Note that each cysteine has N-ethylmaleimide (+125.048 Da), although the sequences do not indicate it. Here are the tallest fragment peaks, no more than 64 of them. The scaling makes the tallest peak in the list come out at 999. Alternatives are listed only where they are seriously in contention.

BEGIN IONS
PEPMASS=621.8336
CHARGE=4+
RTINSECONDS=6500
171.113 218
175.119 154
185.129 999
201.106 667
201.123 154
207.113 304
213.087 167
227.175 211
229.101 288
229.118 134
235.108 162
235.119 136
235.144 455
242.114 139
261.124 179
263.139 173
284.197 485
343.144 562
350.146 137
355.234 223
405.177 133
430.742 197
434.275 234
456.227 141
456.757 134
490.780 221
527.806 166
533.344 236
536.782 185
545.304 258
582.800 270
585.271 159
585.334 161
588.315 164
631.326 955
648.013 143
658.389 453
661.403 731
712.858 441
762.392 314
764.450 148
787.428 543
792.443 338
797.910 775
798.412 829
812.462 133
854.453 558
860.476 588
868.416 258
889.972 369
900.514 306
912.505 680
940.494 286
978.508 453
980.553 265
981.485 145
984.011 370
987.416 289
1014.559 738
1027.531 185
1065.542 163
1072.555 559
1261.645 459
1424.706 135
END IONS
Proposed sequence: AIVAYSTAIAVYPHDPIYHINR
Chance of being right: 99%
Precursor mass error: +3.7 ppm | Explained intensity: 51% | Source protein: RNA polymerase II-associated protein 3 (spag, Q86PC1) | Neutral mass: 2483.305 Da | Order not shown by the fragments: A1-I2, P16-N21
Labelled peaks: 171.113 = internal-VA | 175.119 = y(1) | 185.129 = b(2) | 207.113 = internal-AY-CO | 213.087 = internal-DP | 235.108 = internal-AY | 235.119 = internal-PH | 235.144 = internal-VY-CO | 261.124 = internal-YP | 263.139 = internal-VY | 284.197 = b(3) | 350.146 = internal-PHD | 355.234 = b(4) | 456.757 = y(7) 2+ | 582.800 = y(9) 2+ | 631.326 = y(10) 2+ | 712.858 = y(11) 2+ | 762.392 = y(12) 2+ | 797.910 = y(13) 2+ | 798.412 = y(13) 2+ isotope | 854.453 = y(14) 2+ | 889.972 = y(15) 2+ | 912.505 = y(7) | 940.494 = y(16) 2+ | 984.011 = y(17) 2+ | 1027.531 = y(8) | 1065.542 = y(18) 2+ | 1261.645 = y(10) | 1424.706 = y(11)

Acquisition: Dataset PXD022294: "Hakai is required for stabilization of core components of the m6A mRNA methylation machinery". Material from Drosophila melanogaster was analysed. Experimental condition: strain: S2R+; material: cells; silac mix: Hakai knockdown (heavy) vs lacZ control knockdown (light), forward. Digestion of the proteins employed trypsin. The measurements used Q Exactive Plus as the mass spectrometer and HCD for fragmentation.